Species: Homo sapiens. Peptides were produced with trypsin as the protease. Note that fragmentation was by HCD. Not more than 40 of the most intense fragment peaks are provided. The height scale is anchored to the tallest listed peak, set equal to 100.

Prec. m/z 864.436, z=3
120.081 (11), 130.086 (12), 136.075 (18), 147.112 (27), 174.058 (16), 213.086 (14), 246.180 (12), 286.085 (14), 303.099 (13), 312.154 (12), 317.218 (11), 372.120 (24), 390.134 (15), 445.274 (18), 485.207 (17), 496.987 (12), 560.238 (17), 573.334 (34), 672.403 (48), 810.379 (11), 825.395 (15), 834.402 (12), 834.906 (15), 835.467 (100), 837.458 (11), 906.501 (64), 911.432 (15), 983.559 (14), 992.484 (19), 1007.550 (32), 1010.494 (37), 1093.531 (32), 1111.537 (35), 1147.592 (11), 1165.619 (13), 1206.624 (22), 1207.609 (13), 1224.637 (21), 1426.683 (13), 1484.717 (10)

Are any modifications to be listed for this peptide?
Yes, the peptide is modified: acetylation on the N-terminus.

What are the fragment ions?
130.09 → y1-NH3
136.08 → imm. Y
147.11 → y1
174.06 → b1
246.18 → y2
303.10 → b2
317.22 → y3
372.12 → b3-H2O
390.13 → b3
445.27 → y4
485.21 → b4-H2O
560.24 → b5
573.33 → y5
672.40 → y6
810.38 → b7
834.40 → b16-H2O²⁺
834.91 → b16-H2O²⁺ iso1
835.47 → y7
906.50 → y8
911.43 → b8
992.48 → b9-H2O
1007.55 → y9
1010.49 → b9
1093.53 → b10-H2O
1111.54 → b10
1165.62 → y11
1206.62 → b11-H2O
1426.68 → b13

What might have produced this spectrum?
[Acetyl]-MESLGLHTVTLSDGTTAYVQQAVK
Confidence: secure, 99%

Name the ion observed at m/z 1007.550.
mz=1007.550; ion=y9; description=the last 9 residues (TAYVQQAVK), charge 1+

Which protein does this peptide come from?
Zinc finger protein 76 (ZNF76, P36508), residues 1 to 24.